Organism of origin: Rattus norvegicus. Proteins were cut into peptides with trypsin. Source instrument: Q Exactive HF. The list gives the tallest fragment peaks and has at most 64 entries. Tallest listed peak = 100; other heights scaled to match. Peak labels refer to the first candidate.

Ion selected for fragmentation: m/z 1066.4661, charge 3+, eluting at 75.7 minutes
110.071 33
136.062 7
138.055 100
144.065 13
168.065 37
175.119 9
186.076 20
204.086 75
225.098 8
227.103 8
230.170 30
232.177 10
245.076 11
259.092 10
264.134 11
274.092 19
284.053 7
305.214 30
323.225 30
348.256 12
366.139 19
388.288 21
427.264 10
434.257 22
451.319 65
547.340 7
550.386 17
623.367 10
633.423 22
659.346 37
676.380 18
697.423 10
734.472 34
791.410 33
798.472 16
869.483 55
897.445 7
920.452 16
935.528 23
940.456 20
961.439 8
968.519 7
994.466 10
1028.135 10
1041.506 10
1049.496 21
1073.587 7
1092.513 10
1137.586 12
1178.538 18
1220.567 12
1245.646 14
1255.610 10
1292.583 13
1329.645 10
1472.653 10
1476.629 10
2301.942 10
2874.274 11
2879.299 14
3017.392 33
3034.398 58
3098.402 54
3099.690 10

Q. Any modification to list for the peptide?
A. Yes, it bears a TMTpro tag on the N-terminus, phosphorylation on S9, oxidation on M19 and a TMTpro tag on K21.

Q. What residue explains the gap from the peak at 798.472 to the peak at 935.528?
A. The interval measures 137.056 and matches histidine (H), residue mass 137.059.

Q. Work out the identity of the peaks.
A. 110.071 is immonium H, 305.214 is cleaved tag, 434.257 is b1, 451.319 is y1, 547.340 is b2, 550.386 is y2, 633.423 is y3-CH4SO, 676.380 is b3, 697.423 is y3, 734.472 is y4-CH4SO, 791.410 is b4, 798.472 is y4, 920.452 is b5, 935.528 is y5, 961.439 is y14-H3PO4²⁺, 1049.496 is b6, 1073.587 is y7-CH4SO, 1137.586 is y7, 1178.538 is b7, 1292.583 is b8, 1476.629 is b10-H3PO4, 2301.942 is b17-H3PO4

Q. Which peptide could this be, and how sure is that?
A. [TMTpro]-ELEDEEENS[Phospho]DEDELDSHTM[Oxidation]VK[TMTpro] (95%)

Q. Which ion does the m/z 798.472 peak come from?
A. m/z 798.472: y4, the last 4 residues (TMVK), charge 1+.

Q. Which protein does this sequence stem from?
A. Serine/threonine-protein kinase 3 (Stk3, O54748), residues 308 to 328.

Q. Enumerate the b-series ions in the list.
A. b1, b2, b3, b4, b5, b6, b7 and b8.